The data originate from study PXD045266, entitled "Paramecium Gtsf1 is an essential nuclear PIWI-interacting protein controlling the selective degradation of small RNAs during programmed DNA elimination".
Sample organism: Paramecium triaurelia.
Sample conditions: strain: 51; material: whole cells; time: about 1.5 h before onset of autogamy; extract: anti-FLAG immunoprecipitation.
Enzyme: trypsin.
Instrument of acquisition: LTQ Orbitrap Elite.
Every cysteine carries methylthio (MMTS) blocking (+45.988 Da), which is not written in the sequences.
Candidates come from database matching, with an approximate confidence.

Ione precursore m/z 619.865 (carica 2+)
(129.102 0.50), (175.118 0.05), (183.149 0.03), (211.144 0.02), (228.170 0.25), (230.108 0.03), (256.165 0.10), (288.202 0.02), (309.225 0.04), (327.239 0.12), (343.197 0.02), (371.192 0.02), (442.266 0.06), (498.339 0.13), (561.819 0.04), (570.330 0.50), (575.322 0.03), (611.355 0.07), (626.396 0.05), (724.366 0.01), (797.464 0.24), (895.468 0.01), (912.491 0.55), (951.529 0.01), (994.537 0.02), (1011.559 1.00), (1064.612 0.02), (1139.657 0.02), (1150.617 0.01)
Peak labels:
175.118 y_1
288.202 y_2
498.339 y_4
626.396 y_5
797.464 y_7
912.491 y_8
1011.559 y_9
1139.657 y_10
570.330 y_10²⁺
228.170 b_2
327.239 b_3
442.266 b_4
371.192 b_7²⁺
951.529 b_9
1064.612 b_10
895.468 y_8-NH3
994.537 y_9-NH3
561.819 y_10-NH3²⁺
211.144 b_2-NH3
309.225 b_3-H2O
724.366 b_7-NH3
611.355 p-NH3²⁺
343.197 KVD internal
Top hit: VKVDGNQPLIR - 99%
Monoisotopic mass: 1237.7143 Da
Share of listed intensity explained: 82%
Neutral mass: 1237.715 Da